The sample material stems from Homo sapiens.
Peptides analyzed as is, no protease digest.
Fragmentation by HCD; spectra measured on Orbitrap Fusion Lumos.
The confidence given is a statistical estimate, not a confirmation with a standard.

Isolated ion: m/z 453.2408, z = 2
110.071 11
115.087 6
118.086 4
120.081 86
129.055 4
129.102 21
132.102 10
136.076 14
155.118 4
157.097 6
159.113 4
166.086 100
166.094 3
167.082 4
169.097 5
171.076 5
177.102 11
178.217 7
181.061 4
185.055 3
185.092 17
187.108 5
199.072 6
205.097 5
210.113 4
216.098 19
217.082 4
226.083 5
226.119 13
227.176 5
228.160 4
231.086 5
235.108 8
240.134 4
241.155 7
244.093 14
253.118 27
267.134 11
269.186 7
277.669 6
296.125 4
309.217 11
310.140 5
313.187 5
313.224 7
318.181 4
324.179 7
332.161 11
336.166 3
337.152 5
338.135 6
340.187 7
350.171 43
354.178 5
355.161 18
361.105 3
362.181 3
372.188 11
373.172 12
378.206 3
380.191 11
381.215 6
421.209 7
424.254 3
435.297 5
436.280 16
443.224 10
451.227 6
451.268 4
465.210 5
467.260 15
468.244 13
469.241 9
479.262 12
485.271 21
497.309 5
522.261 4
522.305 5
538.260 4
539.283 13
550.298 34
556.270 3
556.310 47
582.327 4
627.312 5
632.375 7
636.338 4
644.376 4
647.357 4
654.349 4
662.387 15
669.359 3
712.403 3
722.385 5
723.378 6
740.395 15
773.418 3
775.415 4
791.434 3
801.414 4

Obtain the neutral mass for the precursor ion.
(m/z − 1.00728) × 2 = 904.467 Da.

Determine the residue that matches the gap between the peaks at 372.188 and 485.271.
The gap equals 113.083 and corresponds to leucine or isoleucine (L/I), which has a residue mass of 113.084.

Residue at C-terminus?
Phenylalanine, written F.

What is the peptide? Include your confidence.
NEKIAPSF
How sure: 99%

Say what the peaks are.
{"120.081": "imm(F)", "157.097": "PS-CO internal", "166.086": "y1", "167.082": "PS-H2O internal", "169.097": "AP internal", "185.092": "PS internal", "216.098": "a2", "226.083": "b2-H2O", "235.108": "y2-H2O", "244.093": "b2", "253.118": "y2", "313.224": "KIA internal", "318.181": "b6-H2O^2", "332.161": "y3-H2O", "350.171": "y3", "354.178": "b3-H2O", "355.161": "b3-NH3", "372.188": "b3", "421.209": "y4", "467.260": "b4-H2O", "468.244": "b4-NH3", "485.271": "b4", "539.283": "b5-NH3", "556.310": "b5", "636.338": "b6-NH3", "644.376": "y6-H2O", "662.387": "y6", "712.403": "a7", "722.385": "b7-H2O", "740.395": "b7", "773.418": "y7-H2O", "791.434": "y7"}
Probable co-eluting peptide: LEHVAPQL, 2+, precursor 453.76. Ions: y1 132.102, b3 380.191, b4 479.262, b5 550.298, b7 775.415